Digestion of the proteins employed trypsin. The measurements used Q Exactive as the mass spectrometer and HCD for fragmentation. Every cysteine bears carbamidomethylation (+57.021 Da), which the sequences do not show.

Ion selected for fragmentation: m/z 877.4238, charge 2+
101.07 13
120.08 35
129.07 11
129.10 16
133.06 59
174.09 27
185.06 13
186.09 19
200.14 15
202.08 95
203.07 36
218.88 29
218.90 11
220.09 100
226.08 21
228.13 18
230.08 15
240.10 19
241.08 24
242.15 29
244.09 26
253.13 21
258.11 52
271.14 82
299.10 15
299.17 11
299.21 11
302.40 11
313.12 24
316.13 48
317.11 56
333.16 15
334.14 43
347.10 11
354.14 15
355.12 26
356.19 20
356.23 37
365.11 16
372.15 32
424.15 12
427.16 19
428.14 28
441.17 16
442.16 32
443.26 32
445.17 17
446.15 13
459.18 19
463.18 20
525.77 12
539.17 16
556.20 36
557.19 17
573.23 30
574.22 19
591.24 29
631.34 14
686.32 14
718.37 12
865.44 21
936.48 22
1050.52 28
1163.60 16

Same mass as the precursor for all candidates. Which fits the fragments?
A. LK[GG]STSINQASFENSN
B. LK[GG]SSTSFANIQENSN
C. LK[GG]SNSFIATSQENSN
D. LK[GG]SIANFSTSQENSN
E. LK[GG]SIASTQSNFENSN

B.

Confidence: 99%
Fragment matches:
ion	m/z
y1	133.06
y2	220.09
y3	334.14
y4	463.18
y5	591.24
b2	356.23
b3	443.26
b5	631.34
b6	718.37
b7	865.44
b8	936.48
b9	1050.52
b9^2	525.77
b10	1163.60
y2-18	202.08
y2-17	203.07
y3-18	316.13
y3-17	317.11
y4-18	445.17
y4-17	446.15
y5-18	573.23
y5-17	574.22
y6-18	686.32
internal-AN	186.09
internal-NI-28	200.14
internal-EN-18	226.08
internal-NI	228.13
internal-QE-18	240.10
internal-IQ	242.15
internal-EN	244.09
internal-QE	258.11
internal-ANI	299.17
internal-FAN	333.16
internal-QEN-18	354.14
internal-NIQ	356.19
internal-QEN	372.15
internal-QENS	459.18
imm Q	101.07
imm F	120.08